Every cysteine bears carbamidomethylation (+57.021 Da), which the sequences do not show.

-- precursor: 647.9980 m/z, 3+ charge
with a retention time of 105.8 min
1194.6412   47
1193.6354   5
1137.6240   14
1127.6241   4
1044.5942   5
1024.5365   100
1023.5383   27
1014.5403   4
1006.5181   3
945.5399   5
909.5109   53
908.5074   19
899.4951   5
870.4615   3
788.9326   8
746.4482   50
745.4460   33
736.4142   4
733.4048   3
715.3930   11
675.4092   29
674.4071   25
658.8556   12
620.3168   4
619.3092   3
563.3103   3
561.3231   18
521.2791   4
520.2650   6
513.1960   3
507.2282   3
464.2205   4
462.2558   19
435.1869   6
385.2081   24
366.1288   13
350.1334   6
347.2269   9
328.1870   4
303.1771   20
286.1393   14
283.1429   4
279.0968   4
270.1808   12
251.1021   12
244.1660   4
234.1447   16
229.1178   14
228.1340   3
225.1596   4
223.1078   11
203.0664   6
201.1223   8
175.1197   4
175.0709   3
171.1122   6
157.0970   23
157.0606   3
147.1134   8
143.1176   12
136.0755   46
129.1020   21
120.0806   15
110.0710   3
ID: SDYFIFNRPLSALDQR
ID confidence: fairly high, 90%
PTMs: none; Molecular formula: C88H132N24O26; Monoisotopic mass: 1940.9745 Da; Share of listed intensity explained: 17%; Cleavages seen: 7 of 15; Observed mass: 1940.972 Da
Peak annotations: [(120.08, "Imm-F"), (136.08, "Imm-Y"), (175.07, "a2"), (175.12, "y1"), (203.07, "b2"), (303.18, "y2"), (366.13, "b3"), (513.20, "b4"), (658.86, "y11++"), (715.39, "y12++"), (788.93, "y13++"), (870.46, "y14++"), (899.50, "y8")]
Further peaks fit a co-eluting peptide: VGIDYALVDLSK (2+), giving y1 147.11, b2 157.10, y2 234.14, b3 270.18, y3 347.23, b4 385.21, y4 462.26, y5 561.32, b6 619.31, y6 674.41, y7 745.45, y8 908.51, y9 1023.54, y11 1193.64

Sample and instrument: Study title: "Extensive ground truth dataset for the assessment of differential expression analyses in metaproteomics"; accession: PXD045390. Digestion of the proteins employed trypsin. The spectra come from Orbitrap Exploris 480, and fragmentation was by HCD.